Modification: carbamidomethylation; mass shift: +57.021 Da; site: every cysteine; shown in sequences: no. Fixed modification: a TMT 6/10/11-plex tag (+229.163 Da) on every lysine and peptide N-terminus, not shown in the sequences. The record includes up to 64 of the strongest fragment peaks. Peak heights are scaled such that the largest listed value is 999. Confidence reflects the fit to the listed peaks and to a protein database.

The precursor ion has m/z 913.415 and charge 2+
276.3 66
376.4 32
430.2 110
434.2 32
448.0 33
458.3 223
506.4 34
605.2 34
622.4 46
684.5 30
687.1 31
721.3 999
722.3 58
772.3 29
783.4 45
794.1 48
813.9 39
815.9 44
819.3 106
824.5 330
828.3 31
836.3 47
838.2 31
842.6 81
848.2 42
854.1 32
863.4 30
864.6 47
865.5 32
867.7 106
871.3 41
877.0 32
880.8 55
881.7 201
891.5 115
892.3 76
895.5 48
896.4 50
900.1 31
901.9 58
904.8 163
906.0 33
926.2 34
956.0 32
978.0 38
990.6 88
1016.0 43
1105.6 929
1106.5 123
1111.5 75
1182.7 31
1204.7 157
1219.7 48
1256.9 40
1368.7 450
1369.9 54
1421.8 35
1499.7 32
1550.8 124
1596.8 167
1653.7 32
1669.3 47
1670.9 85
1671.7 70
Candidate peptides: {"PMPCGFADVGCETR": "near certain"}
Monoisotopic mass: 1824.8160 Da; Intensity explained: 62%; Bonds covered: 9 of 13; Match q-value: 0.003; Protein match: E3 ubiquitin-protein ligase HECTD1 (PAPYR_6347, A0ABQ8UI26); Protein positions: 152-165; Observed mass: 1824.815 Da
Matched peaks:
276.3 66 y2
376.4 32 ?
430.2 110 a2
434.2 32 ?
448.0 33 ?
458.3 223 b2
506.4 34 ?
605.2 34 y5-NH3
622.4 46 y5
684.5 30 ?
687.1 31 ?
721.3 999 y6
722.3 58 y6 isotope
772.3 29 b5
783.4 45 ?
794.1 48 ?
813.9 39 ?
815.9 44 ?
819.3 106 y7-NH3
824.5 330 ?
828.3 31 ?
836.3 47 ?
838.2 31 ?
842.6 81 ?
848.2 42 ?
854.1 32 ?
863.4 30 ?
864.6 47 ?
865.5 32 ?
867.7 106 ?
871.3 41 ?
877.0 32 ?
880.8 55 ?
881.7 201 ?
891.5 115 a6
892.3 76 ?
895.5 48 ?
896.4 50 ?
900.1 31 ?
901.9 58 ?
904.8 163 p-H2O^2+
906.0 33 ?
926.2 34 ?
956.0 32 ?
978.0 38 ?
990.6 88 b7
1016.0 43 ?
1105.6 929 b8
1106.5 123 b8 isotope
1111.5 75 y10
1182.7 31 ?
1204.7 157 b9
1219.7 48 ?
1256.9 40 ?
1368.7 450 y12
1369.9 54 y12 isotope
1421.8 35 b11
1499.7 32 y13
1550.8 124 b12
1596.8 167 ?
1653.7 32 ?
1669.3 47 ?
1670.9 85 ?
1671.7 70 ?

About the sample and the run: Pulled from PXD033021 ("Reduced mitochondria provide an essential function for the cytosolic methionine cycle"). Organism of origin: Paratrimastix pyriformis. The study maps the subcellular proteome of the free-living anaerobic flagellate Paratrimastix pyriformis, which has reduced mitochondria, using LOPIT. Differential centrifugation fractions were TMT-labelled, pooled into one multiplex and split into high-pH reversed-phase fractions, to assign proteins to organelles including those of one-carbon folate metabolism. Conditions of this sample: material: cells; tmt channels: differential centrifugation subcellular fractions (LOPIT). Digestion protease: trypsin. The instrument in this experiment was Orbitrap Fusion; ions were fragmented by CID. MS2 resolution: low (0.5 m/z tolerance).